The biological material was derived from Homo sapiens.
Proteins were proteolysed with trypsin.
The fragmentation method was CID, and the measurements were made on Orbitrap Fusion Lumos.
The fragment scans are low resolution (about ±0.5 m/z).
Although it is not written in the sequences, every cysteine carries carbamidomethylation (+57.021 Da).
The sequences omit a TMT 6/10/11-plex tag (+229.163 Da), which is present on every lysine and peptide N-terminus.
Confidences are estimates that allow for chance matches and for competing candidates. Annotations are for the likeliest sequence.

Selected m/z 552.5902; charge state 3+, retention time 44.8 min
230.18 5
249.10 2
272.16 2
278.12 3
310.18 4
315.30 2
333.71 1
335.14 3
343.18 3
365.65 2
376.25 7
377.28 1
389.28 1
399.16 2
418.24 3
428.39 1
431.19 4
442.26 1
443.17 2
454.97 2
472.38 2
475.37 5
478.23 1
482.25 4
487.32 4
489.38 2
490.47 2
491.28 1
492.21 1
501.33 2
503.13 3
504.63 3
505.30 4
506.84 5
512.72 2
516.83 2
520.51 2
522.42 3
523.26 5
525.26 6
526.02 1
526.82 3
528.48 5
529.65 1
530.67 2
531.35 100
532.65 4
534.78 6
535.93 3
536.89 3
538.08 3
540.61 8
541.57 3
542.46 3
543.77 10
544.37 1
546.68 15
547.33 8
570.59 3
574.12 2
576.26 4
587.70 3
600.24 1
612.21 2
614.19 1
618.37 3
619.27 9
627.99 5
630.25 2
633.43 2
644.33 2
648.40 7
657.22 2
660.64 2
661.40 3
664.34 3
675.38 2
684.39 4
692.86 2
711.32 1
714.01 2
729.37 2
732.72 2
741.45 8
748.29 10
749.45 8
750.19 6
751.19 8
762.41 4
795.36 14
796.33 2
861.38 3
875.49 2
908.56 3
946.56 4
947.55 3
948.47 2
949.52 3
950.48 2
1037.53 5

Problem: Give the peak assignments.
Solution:
ion	m/z
y2+	335.14
y6++	431.19
y3+	482.25
b3+	547.33
y4+	619.27
b10++	741.45
y5+	748.29
b5+	795.36
b5+ isotope	796.33
y6+	861.38
b6+	908.56
b7+	1037.53

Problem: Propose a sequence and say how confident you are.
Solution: MADTFLEHM[Oxidation]CR
How sure: very strong, 99%

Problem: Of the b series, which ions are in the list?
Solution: b3, b5, b6, b7 and b10.

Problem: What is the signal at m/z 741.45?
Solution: m/z 741.45 represents b10++, namely the first 10 residues (MADTFLEHMC), charge 2+.

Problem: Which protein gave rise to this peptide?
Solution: Pyruvate kinase PKM (PKM, P14618), residues 22 to 32.